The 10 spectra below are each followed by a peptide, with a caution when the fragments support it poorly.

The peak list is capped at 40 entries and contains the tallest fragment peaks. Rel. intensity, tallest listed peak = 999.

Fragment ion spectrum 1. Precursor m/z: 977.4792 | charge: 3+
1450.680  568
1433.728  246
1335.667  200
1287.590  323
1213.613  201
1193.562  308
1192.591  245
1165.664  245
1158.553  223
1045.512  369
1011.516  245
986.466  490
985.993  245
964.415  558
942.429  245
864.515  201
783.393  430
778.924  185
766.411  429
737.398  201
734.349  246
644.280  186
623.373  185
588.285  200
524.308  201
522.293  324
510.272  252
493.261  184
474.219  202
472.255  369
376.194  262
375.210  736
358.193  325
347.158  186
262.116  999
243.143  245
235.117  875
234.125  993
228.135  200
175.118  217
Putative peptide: NFLIEPFVPHSQAEEFYVC[Carbamidomethyl]IYATR (0.90)
PTMs: carbamidomethylation on C19
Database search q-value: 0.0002
Protein's organism: Homo sapiens
Peak identities: 175.118 [y1] | 234.125 [a2] | 262.116 [b2] | 375.210 [b3] | 510.272 [y4] | 588.285 [y9-17^2] | 783.393 [y6] | 1045.512 [y8] | 1192.591 [y9] | 1450.680 [y11]

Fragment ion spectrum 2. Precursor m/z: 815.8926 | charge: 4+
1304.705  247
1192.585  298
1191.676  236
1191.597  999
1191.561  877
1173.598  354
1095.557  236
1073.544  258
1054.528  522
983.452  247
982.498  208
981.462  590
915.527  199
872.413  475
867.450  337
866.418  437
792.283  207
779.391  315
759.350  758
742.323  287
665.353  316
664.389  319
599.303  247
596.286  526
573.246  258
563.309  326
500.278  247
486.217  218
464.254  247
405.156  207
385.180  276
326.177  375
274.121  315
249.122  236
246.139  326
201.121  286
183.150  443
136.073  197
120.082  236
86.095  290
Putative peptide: C[Carbamidomethyl]LIDQELLSMANFEEYIPLDSDTVSTTR (0.90)
PTMs: carbamidomethylation on C1
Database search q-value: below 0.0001
Protein's organism: Homo sapiens
Peak identities: 86.095 [L/I immonium] | 120.082 [F immonium] | 136.073 [Y immonium] | 274.121 [b2] | 464.254 [y4] | 486.217 [internal-IDQE] | 563.309 [y5] | 596.286 [y11^2] | 779.391 [y7] | 866.418 [y8] | 872.413 [b7] | 981.462 [y9] | 1054.528 [b9-18] | 1191.597 [y11]

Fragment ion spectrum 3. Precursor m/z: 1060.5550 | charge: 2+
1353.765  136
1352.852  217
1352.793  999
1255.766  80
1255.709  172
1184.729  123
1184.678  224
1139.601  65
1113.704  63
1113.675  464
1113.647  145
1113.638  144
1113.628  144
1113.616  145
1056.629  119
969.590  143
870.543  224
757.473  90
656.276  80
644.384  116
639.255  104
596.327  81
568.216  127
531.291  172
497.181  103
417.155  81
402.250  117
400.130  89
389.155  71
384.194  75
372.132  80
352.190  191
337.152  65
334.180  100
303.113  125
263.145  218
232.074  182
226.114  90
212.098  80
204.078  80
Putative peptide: LENGGFPYEKDLIEAIRR (0.60); else anything else (0.40)
Peak identities: 644.384 [y5] | 757.473 [y6] | 870.543 [y7] | 1113.675 [y9]

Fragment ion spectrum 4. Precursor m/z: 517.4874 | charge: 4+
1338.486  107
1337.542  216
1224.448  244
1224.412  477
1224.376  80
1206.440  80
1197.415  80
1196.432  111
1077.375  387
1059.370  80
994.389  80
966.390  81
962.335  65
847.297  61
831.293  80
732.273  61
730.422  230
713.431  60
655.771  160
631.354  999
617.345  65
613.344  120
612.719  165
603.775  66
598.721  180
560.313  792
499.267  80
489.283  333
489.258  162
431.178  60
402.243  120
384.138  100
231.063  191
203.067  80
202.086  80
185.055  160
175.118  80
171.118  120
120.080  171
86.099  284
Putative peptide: DDDSNFHMDFIVAASNLR (0.99)
PTMs: none
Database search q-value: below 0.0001
Protein's organism: Homo sapiens
Peak identities: 86.099 [L/I immonium] | 120.080 [F immonium] | 175.118 [y1] | 203.067 [a2] | 231.063 [b2] | 402.243 [y3] | 489.283 [y4] | 560.313 [y5] | 612.719 [b10^2] | 613.344 [y6-18] | 631.354 [y6] | 730.422 [y7] | 831.293 [b7] | 962.335 [b8] | 1077.375 [b9] | 1196.432 [a10] | 1224.412 [b10]

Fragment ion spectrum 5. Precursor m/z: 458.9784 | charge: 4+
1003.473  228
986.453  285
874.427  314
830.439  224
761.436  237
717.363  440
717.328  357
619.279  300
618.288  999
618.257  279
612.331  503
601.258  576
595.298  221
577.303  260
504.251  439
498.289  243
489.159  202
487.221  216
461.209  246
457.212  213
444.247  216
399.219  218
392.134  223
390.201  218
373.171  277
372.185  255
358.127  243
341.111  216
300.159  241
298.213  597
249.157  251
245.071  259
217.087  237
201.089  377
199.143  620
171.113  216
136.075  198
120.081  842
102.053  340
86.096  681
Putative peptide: VVVAENFDEIVNNENK (0.99)
PTMs: none
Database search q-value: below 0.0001
Protein's organism: Homo sapiens
Peak identities: 86.096 [L/I immonium] | 120.081 [F immonium] | 171.113 [internal-VA] | 199.143 [b2] | 201.089 [internal-AE] | 298.213 [b3] | 372.185 [y3-18] | 373.171 [y3-17] | 390.201 [y3] | 487.221 [y4-17] | 498.289 [b5] | 504.251 [y4] | 595.298 [b6-17] | 601.258 [y5-17] | 612.331 [b6] | 618.288 [y5] | 717.363 [y6] | 830.439 [y7] | 874.427 [b8] | 986.453 [b9-17] | 1003.473 [b9]

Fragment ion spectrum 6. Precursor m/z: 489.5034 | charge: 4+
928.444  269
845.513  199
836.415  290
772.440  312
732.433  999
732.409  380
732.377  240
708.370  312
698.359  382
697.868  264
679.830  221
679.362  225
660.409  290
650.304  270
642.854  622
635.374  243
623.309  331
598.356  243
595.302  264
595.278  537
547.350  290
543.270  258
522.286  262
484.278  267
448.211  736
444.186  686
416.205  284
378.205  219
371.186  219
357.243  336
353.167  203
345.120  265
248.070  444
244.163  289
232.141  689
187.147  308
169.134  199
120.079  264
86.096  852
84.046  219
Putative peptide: SC[Carbamidomethyl]PVVQSSQHLFLDLPK (0.99)
PTMs: carbamidomethylation on C2
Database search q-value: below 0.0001
Protein's organism: Homo sapiens
Peak identities: 86.096 [L/I immonium] | 120.079 [F immonium] | 244.163 [y2] | 248.070 [b2] | 345.120 [b3] | 357.243 [y3] | 444.186 [b4] | 543.270 [b5] | 642.854 [y11^2] | 697.868 [y12-18^2] | 698.359 [y12-17^2] | 732.433 [y6] | 845.513 [y7]

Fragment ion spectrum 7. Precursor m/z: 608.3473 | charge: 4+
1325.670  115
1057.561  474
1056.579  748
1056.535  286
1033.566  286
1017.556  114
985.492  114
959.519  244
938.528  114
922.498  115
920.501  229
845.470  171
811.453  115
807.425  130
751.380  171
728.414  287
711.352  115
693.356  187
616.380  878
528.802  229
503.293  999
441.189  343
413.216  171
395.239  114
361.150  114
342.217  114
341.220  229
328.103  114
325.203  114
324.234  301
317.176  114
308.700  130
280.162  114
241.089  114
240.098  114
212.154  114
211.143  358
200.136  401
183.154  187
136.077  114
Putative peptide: NLLGELNPSIPLLPDDILSQIR (0.60); else anything else (0.40)
Peak identities: 211.143 [internal-IP] | 341.220 [b3] | 503.293 [y4] | 616.380 [y5] | 959.519 [y8] | 1033.566 [b10-18] | 1056.579 [y9]

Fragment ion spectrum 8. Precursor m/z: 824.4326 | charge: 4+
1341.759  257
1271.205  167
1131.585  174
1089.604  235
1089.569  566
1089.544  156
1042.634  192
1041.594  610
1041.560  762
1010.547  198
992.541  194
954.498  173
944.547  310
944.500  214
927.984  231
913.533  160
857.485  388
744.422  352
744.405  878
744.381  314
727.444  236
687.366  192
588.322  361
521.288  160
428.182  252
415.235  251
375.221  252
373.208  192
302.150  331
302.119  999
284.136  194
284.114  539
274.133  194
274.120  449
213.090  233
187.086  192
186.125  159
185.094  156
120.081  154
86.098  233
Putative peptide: DWVPDAAGTSLYVRPVLIGNEPSLGVSQPTR (0.60); else anything else (0.40)
Peak identities: 86.098 [L/I immonium] | 274.120 [a2] | 302.119 [b2] | 521.288 [y10^2] | 687.366 [y6] | 744.405 [y7] | 857.485 [y8] | 944.500 [y9] | 1041.560 [y10]

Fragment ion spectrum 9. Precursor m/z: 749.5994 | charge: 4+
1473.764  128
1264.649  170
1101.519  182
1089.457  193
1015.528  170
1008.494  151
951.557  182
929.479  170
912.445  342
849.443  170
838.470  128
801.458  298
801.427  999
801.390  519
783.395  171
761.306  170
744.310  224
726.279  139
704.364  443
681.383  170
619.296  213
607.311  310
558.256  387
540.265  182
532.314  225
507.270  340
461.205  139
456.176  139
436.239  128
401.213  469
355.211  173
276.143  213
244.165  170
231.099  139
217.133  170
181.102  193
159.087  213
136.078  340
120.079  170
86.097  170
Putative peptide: VNATMEDVNDWLTELYGDQPPFSEPK (0.90)
PTMs: none
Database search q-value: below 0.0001
Protein's organism: Homo sapiens
Peak identities: 86.097 [L/I immonium] | 120.079 [F immonium] | 136.078 [Y immonium] | 231.099 [internal-TE] | 244.165 [y2] | 401.213 [y7^2] | 461.205 [internal-PFSE] | 558.256 [internal-PPFSE] | 607.311 [y5] | 704.364 [y6] | 761.306 [b7] | 783.395 [y7-18] | 801.427 [y7] | 912.445 [y8-17] | 929.479 [y8] | 1089.457 [b10] | 1101.519 [y10]

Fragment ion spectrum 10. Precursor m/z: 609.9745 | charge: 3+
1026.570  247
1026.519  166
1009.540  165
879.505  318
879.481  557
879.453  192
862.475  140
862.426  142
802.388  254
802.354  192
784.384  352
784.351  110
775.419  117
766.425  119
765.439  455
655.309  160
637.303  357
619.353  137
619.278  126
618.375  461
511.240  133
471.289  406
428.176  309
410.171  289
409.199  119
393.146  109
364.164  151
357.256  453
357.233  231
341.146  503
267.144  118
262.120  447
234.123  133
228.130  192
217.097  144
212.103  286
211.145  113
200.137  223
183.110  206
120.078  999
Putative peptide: QVPNESFFNFFNPLK (0.99)
PTMs: none
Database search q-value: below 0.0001
Protein's organism: Homo sapiens
Peak identities: 120.078 [F immonium] | 200.137 [a2] | 211.145 [internal-PL] | 212.103 [internal-PN] | 228.130 [b2] | 262.120 [internal-FN] | 341.146 [internal-PNE] | 357.256 [y3] | 471.289 [y4] | 618.375 [y5] | 637.303 [b6-18] | 655.309 [b6] | 765.439 [y6] | 784.351 [b7-18] | 802.388 [b7] | 879.481 [y7] | 1009.540 [y8-17] | 1026.570 [y8]

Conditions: Material from Homo sapiens was analysed. enzyme=trypsin. Spectrometer: TripleTOF 5600.